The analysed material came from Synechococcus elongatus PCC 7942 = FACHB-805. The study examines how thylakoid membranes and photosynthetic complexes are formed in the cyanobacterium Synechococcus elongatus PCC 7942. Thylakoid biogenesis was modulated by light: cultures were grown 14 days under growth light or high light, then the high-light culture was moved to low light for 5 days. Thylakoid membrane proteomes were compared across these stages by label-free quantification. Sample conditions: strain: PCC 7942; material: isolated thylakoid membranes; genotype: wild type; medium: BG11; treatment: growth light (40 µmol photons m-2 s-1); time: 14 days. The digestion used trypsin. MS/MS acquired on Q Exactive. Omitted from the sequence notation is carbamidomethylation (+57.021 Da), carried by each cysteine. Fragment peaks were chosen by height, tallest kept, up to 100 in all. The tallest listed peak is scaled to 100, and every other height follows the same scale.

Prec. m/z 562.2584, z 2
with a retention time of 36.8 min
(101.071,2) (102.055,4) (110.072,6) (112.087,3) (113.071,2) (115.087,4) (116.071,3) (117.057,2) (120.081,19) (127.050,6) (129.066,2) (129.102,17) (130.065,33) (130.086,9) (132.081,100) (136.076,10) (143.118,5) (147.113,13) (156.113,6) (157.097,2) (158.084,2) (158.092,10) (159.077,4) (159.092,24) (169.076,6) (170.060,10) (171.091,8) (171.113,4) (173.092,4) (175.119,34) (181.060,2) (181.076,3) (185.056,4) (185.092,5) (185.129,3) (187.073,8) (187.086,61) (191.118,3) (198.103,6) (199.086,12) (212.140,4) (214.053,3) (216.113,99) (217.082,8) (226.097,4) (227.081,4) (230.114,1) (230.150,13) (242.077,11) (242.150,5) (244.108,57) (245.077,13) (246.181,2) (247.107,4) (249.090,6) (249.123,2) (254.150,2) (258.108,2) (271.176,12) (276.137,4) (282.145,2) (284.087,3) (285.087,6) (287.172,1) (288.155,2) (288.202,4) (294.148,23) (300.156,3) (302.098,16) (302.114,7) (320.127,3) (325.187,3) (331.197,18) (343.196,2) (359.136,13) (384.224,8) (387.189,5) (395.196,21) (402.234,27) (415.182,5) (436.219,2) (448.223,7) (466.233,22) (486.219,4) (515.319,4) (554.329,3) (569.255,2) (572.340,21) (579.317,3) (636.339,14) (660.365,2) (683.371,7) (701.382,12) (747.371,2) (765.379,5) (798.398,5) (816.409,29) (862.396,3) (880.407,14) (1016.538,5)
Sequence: GWDEGIATM(ox)K
P(correct): 0.99
Modified residues: oxidation on M9
Protein: Peptidyl-prolyl cis-trans isomerase (Synpcc7942_2354, Q31KN5)
Position in protein: 124-133
Precursor neutral mass: 1122.502 Da
Order not fixed by the main ion series: G1-W2
Peak labels: 147.11 [y1], 294.15 [y2], 395.20 [y3], 466.23 [y4], 579.32 [y5], 636.34 [y6], 765.38 [y7], 880.41 [y8], 244.11 [b2], 359.14 [b3], 129.10 [y1-H2O], 130.09 [y1-NH3], 230.15 [y2-CH4SO], 276.14 [y2-H2O], 331.20 [y3-CH4SO], 402.23 [y4-CH4SO], 448.22 [y4-H2O], 515.32 [y5-CH4SO], 572.34 [y6-CH4SO], 701.38 [y7-CH4SO], 747.37 [y7-H2O], 816.41 [y8-CH4SO], 862.40 [y8-H2O], 226.10 [b2-H2O], 216.11 [a2], 242.15 [internal GIA], 282.15 [internal EGI-H2O], 284.09 [internal DEG-H2O], 300.16 [internal EGI], 302.10 [internal DEG], 302.11 [internal ATM(ox)-H2O], 320.13 [internal ATM(ox)], 343.20 [internal GIAT], 415.18 [internal DEGI], 102.06 [imm. E], 159.09 [imm. W]